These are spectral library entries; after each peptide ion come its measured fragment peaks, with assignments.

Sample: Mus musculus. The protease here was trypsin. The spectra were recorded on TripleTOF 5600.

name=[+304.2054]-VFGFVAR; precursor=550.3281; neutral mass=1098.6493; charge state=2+
* 141.091 <20>
* 143.101 <7>
* 145.100 <7>
* 147.107 <7>
* 158.091 <6> [y1-NH3]
* 160.087 <5>
* 175.117 <26> [y1]
* 201.179 <14>
* 203.182 <6>
* 219.189 <7>
* 229.126 <9> [y2-NH3]
* 304.161 <6> [GFV internal]
* 305.210 <11> [intact tag]
* 328.196 <5> [y3-NH3]
* 352.165 <6> [FGF internal]
* 376.278 <6> [a1]
* 404.278 <25> [b1]
* 423.239 <7>
* 434.241 <8>
* 451.229 <7> [FGFV internal]
* 451.321 <5>
* 583.350 <7>
* 608.372 <11> [b3]
* 696.381 <32> [y6]
* 697.411 <6>
* 755.428 <11> [b4]
* 755.460 <5>
* 795.449 <71>
* 795.486 <7>
* 840.383 <7>
* 840.412 <8>
* 881.463 <7>
* 953.548 <8>
* 953.571 <5>
* 955.542 <6>
* 955.572 <5>
* 957.547 <10>
* 957.582 <7>
* 959.574 <8>
* 1099.650 <100> [precursor]
//
P(correct): 95%

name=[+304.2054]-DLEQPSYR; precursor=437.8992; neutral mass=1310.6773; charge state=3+
* 102.055 <8> [imm E]
* 129.070 <5>
* 136.077 <13> [imm Y]
* 141.099 <6>
* 145.104 <5>
* 153.112 <14>
* 158.082 <15>
* 158.094 <11> [y1-NH3]
* 160.088 <98>
* 160.106 <5>
* 162.094 <23>
* 163.100 <7>
* 175.121 <14> [y1]
* 201.182 <9>
* 223.111 <8>
* 240.099 <6>
* 317.200 <13>
* 321.157 <6> [y2-NH3]
* 321.200 <6>
* 322.240 <6>
* 338.184 <11> [y2]
* 420.237 <100> [b1]
* 420.257 <14>
* 425.202 <6>
* 425.220 <14> [y3]
* 504.257 <7> [y4-H2O]
* 505.249 <8> [y4-NH3]
* 505.332 <9> [a2]
* 522.255 <29>
* 522.271 <52> [y4]
* 523.285 <7>
* 533.324 <33> [b2]
* 633.307 <13> [y5-NH3]
* 634.384 <9>
* 650.319 <7> [y5]
* 650.343 <8>
* 662.364 <16> [b3]
* 697.383 <5>
* 715.384 <5>
* 744.344 <8>
//
P(correct): 99%

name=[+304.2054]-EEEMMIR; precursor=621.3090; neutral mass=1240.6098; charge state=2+
* 104.053 <10> [imm M]
* 158.078 <9>
* 158.091 <12> [y1-NH3]
* 160.087 <77>
* 162.094 <16>
* 172.123 <10>
* 175.118 <53> [y1]
* 201.181 <22>
* 203.185 <9>
* 205.189 <8>
* 219.194 <13>
* 271.173 <14> [y2-NH3]
* 388.139 <10>
* 434.251 <25> [b1]
* 550.280 <30> [y4]
* 563.289 <16> [b2]
* 679.323 <31> [y5]
* 692.323 <33>
* 692.343 <33> [b3]
* 808.343 <9>
* 808.368 <33> [y6]
* 823.353 <13>
* 823.382 <35> [b4]
* 919.395 <15>
* 937.384 <31>
* 937.415 <100>
* 954.422 <18> [b5]
* 1021.424 <9>
* 1023.429 <18>
* 1023.453 <11>
* 1077.490 <16>
* 1079.509 <18>
* 1095.493 <20>
* 1095.517 <15>
* 1095.539 <11>
* 1097.484 <9>
* 1097.518 <28>
* 1099.496 <10>
* 1099.528 <13>
* 1101.522 <12>
//
P(correct): 99%

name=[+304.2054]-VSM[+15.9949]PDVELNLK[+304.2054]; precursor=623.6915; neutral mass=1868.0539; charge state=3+
* 141.097 <28>
* 143.099 <24>
* 145.099 <12>
* 145.111 <17>
* 147.108 <25>
* 160.087 <63>
* 161.101 <14>
* 162.093 <17>
* 171.056 <20>
* 201.182 <61>
* 203.182 <36>
* 205.187 <15>
* 213.085 <28>
* 219.194 <51>
* 221.193 <20>
* 305.208 <27> [intact tag]
* 312.156 <14> [PDV internal]
* 317.199 <14>
* 323.224 <13>
* 376.246 <19>
* 404.282 <61> [b1]
* 451.311 <100> [y1]
* 473.300 <20> [b2-H2O]
* 491.310 <20> [b2]
* 503.345 <18>
* 550.375 <16>
* 564.396 <15> [y2]
* 574.351 <12> [b3-CH4SO]
* 620.332 <14> [b3-H2O]
* 630.346 <20>
* 638.345 <41> [b3]
* 648.359 <34>
* 661.422 <13> [y3-NH3]
* 678.440 <14> [y3]
* 679.424 <14>
* 719.422 <20>
* 747.424 <23>
* 850.426 <23> [b5]
* 917.526 <23>
* 1078.524 <12> [b7]
//
P(correct): 99%

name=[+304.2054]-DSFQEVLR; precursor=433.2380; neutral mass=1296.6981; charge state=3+
* 103.054 <15>
* 141.100 <14>
* 143.099 <13>
* 145.109 <13>
* 147.109 <16>
* 153.108 <34>
* 156.112 <16>
* 158.092 <25> [y1-NH3]
* 160.088 <36>
* 162.094 <29>
* 171.059 <34>
* 175.119 <80> [y1]
* 186.086 <18>
* 201.123 <13>
* 201.181 <49>
* 203.184 <29>
* 207.114 <13>
* 219.194 <28>
* 221.130 <18>
* 249.124 <12>
* 269.126 <29>
* 271.179 <33> [y2-NH3]
* 287.136 <13>
* 288.203 <27> [y2]
* 305.212 <13> [intact tag]
* 322.239 <21>
* 387.273 <28> [y3]
* 389.187 <13>
* 420.238 <100> [b1]
* 451.314 <75>
* 472.286 <14>
* 479.273 <20> [a2]
* 489.260 <34> [b2-H2O]
* 507.270 <83> [b2]
* 516.316 <60> [y4]
* 564.399 <18>
* 626.369 <14> [y5-H2O]
* 627.334 <29>
* 627.356 <27> [y5-NH3]
* 644.374 <32> [y5]
//
P(correct): 99%